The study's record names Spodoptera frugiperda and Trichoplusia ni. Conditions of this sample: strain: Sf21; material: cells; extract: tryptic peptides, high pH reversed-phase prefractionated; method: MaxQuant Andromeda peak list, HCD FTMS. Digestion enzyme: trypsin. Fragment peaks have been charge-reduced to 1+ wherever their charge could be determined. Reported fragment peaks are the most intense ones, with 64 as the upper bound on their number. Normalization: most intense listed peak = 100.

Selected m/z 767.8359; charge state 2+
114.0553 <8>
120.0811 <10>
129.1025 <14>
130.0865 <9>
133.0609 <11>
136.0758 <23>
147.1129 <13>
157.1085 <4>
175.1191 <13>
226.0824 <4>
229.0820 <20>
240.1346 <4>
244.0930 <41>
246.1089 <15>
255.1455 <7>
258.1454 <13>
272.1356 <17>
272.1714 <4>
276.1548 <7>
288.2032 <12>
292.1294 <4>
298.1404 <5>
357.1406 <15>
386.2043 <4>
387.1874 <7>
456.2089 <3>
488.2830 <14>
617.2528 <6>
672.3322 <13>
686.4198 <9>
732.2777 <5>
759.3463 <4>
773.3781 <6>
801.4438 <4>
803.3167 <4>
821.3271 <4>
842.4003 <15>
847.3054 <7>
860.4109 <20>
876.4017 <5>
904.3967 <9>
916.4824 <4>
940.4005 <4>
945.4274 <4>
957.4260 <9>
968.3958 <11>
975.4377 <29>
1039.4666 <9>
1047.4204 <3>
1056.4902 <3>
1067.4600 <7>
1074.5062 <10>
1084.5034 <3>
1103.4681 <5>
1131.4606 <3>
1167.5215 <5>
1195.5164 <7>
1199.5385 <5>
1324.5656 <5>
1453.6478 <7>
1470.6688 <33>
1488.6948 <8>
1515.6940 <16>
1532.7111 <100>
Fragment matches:
- 147.1129: y1
- 276.1548: y2
- 272.1356: b2
- 821.3271: b7
- 968.3958: b8
- 1131.4606: b9
- 129.1025: y1-18
- 130.0865: y1-17
- 258.1454: y2-18
- 386.2043: y3-18
- 387.1874: y3-17
- 1199.5385: y10-64
- 803.3167: b7-18
- 904.3967: b8-64
- 1067.4600: b9-64
- 1195.5164: b10-64
- 1324.5656: b11-64
- 940.4005: a8
- 1103.4681: a9
- 120.0811: immonium F
- 136.0758: immonium Y
Rank 1: RDPM[+15.9949]SMSFYQEK (0.55) or RDPMSM[+15.9949]SFYQEK (0.40)
Observed mass: 1533.657 Da